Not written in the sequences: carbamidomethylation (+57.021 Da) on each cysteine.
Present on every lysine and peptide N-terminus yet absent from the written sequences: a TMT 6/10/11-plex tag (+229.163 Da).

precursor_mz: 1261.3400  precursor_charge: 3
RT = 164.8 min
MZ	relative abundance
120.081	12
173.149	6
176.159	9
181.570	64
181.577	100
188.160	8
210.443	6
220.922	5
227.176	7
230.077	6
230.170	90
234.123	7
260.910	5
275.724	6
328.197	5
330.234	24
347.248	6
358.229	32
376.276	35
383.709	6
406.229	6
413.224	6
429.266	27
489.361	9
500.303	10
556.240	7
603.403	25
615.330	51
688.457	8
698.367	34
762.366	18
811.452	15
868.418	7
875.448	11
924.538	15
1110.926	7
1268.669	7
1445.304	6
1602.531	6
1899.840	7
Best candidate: QAADM(ox)ILLDDNFASIVTGVEEGRLIFDNLK
Confidence: highly likely, 90%
Calculated mass: 3781.0014 Da
Error: -0.8 ppm
Share of listed intensity explained: 56%
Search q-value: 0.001
Order not fixed by the main ion series: L7-D27
Explained peaks:
ion	m/z
imm F	120.081
tag ion	230.170
a1	330.234
b1	358.229
y1	376.276
b2	429.266
y2	489.361
b3	500.303
y3	603.403
b4	615.330
b5-CH4SO	698.367
b5	762.366
b6-CH4SO	811.452
b6	875.448
b7-CH4SO	924.538

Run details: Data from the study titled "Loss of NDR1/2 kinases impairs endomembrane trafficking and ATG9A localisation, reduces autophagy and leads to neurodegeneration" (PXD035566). The sample originates from Mus musculus. The sample: strain: C57BL/6J background; material: hippocampus; time: postnatal day 20; extract: total proteome (phospho-enrichment flow-through), high-pH reversed-phase fraction; tmt mix: 5 control and 5 Ndr1/2 double knockout hippocampi; fraction: high-pH fraction 4. Enzyme: trypsin. Instrument: Orbitrap Eclipse; fragmentation: HCD.